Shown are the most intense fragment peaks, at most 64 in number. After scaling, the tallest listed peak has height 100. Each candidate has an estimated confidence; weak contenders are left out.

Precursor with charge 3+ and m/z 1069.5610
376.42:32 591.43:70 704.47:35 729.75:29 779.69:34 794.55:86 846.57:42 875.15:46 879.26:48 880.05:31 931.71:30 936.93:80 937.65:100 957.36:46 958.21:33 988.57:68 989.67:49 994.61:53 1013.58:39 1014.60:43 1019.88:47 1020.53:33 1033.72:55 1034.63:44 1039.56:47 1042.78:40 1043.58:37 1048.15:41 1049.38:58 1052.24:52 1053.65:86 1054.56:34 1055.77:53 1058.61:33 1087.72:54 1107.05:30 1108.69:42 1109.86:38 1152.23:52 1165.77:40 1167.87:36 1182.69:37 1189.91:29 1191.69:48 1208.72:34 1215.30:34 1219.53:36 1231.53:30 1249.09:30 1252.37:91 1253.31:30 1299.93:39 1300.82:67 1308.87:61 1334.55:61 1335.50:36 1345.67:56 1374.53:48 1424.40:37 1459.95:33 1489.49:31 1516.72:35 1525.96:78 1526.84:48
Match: (+229.16)-K(+229.16)MVMISLEGEDGLDEIYSFSESLR
Posterior probability: 35%
Alternatives: none found
Fragment annotation: 591.43 = y5; 729.75 = y12 2+; 846.57 = b11 2+; 875.15 = b12 2+; 931.71 = b13 2+ or b4-NH3; 988.57 = y8; 989.67 = y8 isotope; 1053.65 = b15 2+; 1191.69 = b17 2+; 1308.87 = b19 2+; 1345.67 = y11; 1516.72 = b23 2+

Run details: Organism: Homo sapiens. Protease for the digest: trypsin. Run on Orbitrap Fusion Lumos, fragmented with CID. Fragment m/z values are accurate only to about 0.5.